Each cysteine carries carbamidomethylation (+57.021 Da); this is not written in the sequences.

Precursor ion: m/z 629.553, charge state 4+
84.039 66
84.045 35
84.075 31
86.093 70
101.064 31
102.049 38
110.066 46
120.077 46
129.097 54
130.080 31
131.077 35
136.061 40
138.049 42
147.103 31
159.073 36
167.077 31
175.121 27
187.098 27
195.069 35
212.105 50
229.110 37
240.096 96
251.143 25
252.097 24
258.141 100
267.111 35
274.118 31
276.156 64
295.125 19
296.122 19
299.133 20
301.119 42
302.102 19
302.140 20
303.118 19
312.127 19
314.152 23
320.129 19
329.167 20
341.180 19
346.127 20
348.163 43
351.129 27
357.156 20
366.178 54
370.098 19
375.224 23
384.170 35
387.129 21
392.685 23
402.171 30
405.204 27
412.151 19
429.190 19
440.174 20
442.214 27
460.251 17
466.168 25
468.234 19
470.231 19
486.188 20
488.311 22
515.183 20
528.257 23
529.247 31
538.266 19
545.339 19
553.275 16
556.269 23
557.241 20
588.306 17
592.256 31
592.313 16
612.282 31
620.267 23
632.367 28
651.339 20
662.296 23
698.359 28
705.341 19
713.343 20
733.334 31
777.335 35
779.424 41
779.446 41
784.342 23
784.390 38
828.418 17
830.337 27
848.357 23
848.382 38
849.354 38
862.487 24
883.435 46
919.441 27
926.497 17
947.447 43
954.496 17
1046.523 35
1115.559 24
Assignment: AM(ox)TYHLDVVSAEQQM(ox)FSGLVEK
Confidence in the match: fairly high, 90%
Modifications: oxidation on M2 and oxidation on M15; Chemical formula: C109H171N27O37S2; Explained intensity: 19%; Bonds covered: 10 of 21; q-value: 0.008; Neutral mass: 2514.183 Da; Order taken from the database: A1-T3, Y4-L6, V9-M15, E21-K22
Labelled peaks: 84.045 = imm. E-H2O, 258.141 = y2-H2O, 276.156 = y2, 320.129 = b3, 375.224 = y3, 488.311 = y4, 545.339 = y5, 632.367 = y6, 705.341 = a6, 733.334 = b6, 779.424 = y7, 830.337 = b7-H2O, 848.357 = b7, 883.435 = y16-NH3++, 919.441 = a8, 947.447 = b8

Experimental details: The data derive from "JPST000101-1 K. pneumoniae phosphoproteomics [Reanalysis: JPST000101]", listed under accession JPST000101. Taxon: Klebsiella pneumoniae. Conditions of this sample: extract: phosphopeptide enrichment. The enzyme used for digestion was trypsin. Mass spectrometer: TripleTOF 5600.